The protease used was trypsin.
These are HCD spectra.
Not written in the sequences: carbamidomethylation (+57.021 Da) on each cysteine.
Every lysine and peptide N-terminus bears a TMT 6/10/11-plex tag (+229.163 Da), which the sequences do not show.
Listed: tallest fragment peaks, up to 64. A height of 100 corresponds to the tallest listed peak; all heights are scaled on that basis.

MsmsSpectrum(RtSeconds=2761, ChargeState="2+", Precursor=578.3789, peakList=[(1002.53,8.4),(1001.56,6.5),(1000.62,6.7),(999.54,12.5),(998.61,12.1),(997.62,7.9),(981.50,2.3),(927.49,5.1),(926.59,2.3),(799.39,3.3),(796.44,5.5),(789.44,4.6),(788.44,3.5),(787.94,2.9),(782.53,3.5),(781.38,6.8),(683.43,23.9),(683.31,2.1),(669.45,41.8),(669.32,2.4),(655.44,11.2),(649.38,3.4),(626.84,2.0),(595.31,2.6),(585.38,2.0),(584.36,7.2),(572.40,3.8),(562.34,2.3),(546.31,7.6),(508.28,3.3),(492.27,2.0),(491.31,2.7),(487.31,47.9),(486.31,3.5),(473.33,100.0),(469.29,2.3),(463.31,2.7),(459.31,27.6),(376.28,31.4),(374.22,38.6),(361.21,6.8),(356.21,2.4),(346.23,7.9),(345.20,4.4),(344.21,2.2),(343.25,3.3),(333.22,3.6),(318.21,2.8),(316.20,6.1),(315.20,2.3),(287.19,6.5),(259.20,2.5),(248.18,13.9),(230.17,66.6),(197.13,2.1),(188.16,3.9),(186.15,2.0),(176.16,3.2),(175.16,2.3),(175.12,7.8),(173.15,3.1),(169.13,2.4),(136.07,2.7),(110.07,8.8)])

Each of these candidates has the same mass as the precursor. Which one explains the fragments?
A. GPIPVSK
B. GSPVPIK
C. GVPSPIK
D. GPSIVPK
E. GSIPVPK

Answer E: GSIPVPK.

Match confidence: very strong, 99%
Peaks accounted for:
169.13: PV-CO internal
197.13: PV internal
230.17: whole tag
259.20: a1
287.19: b1
346.23: a2
356.21: b2-H2O
374.22: b2
376.28: y1
459.31: a3
469.29: b3-H2O
473.33: y2
487.31: b3
572.40: y3
584.36: b4
655.44: a5
669.45: y4
683.43: b5
782.53: y5